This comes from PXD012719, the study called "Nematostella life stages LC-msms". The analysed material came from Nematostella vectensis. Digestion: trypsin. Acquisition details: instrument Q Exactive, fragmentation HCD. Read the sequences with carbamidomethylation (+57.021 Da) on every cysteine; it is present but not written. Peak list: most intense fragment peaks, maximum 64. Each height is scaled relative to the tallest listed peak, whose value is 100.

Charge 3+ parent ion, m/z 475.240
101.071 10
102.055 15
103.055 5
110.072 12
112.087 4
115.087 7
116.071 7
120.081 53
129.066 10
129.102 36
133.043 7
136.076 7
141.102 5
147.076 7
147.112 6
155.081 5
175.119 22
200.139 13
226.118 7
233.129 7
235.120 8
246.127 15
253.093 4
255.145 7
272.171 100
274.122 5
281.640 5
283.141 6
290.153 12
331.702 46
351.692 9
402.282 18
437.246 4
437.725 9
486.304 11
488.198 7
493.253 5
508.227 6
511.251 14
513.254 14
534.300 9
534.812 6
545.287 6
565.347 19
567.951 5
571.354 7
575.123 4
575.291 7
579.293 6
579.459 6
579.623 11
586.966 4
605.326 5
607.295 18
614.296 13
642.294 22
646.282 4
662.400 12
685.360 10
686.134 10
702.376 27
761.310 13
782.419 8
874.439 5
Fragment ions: y1 +R 175.119, y2 +P 272.171, y7 685.360, y8 +P 782.419, b4 513.254, b5 +E 642.294, y2-NH3 255.145, a5 614.296, int. PGGA 283.141, int. PGGAID 511.251, imm(Q) 101.071, imm(E) 102.055, imm(R-NH3) 112.087
Best match: NRQNEPGGAIDPR
Confidence: fairly confident, 90%
Chemical formula: C57H94N22O21 | Calculated monoisotopic mass: 1422.6964 Da | Matched intensity: 31% | Bond coverage: 5 of 12 | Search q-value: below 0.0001 | Protein: DNA replication licensing factor MCM7 (MCM7, A7SEF9) | Protein positions: 110-122 | Species: Nematostella vectensis | Precursor neutral mass: 1422.698 Da
Further peaks fit a co-eluting peptide: CLKDEDPYVRK, charge 3, m/z 474.91; its peaks: y1 147.112, b2 274.122, y3 402.282, y4 565.347, b5 646.282, y5 662.400, b6 761.310